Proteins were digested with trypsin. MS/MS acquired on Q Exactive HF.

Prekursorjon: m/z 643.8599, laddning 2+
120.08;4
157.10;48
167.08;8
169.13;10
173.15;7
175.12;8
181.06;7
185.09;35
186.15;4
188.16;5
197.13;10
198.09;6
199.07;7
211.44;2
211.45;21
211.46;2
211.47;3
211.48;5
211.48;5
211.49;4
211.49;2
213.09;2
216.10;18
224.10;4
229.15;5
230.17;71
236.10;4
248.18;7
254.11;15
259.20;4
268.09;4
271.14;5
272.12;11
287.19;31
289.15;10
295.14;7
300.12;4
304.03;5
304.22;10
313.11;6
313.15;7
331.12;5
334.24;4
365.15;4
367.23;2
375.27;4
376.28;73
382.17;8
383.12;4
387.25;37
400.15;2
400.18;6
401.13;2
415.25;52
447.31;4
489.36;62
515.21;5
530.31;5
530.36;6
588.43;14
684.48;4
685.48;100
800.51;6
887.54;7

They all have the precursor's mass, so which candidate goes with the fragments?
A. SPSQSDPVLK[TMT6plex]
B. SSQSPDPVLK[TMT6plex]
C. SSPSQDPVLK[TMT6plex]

Choice A (SPSQSDPVLK[TMT6plex]). b and y ion matches: 9 for A, 5 for B and 6 for C.

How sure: near certain, 99%
Peaks accounted for: a2 at 157.10, b2-H2O at 167.08, internal PV-CO at 169.13, b2 at 185.09, internal PV at 197.13, internal SQ-H2O at 198.09, internal DP at 213.09, internal SQ at 216.10, tag ion at 230.17, b3-H2O at 254.11, b3 at 272.12, internal PSQ-H2O at 295.14, internal SDP at 300.12, internal QSD-H2O at 313.11, internal PSQ at 313.15, internal QSD at 331.12, y1 at 376.28, b4-H2O at 382.17, b4 at 400.18, y2 at 489.36, internal PSQSD at 515.21, y3 at 588.43, y4 at 685.48, y5 at 800.51, y6 at 887.54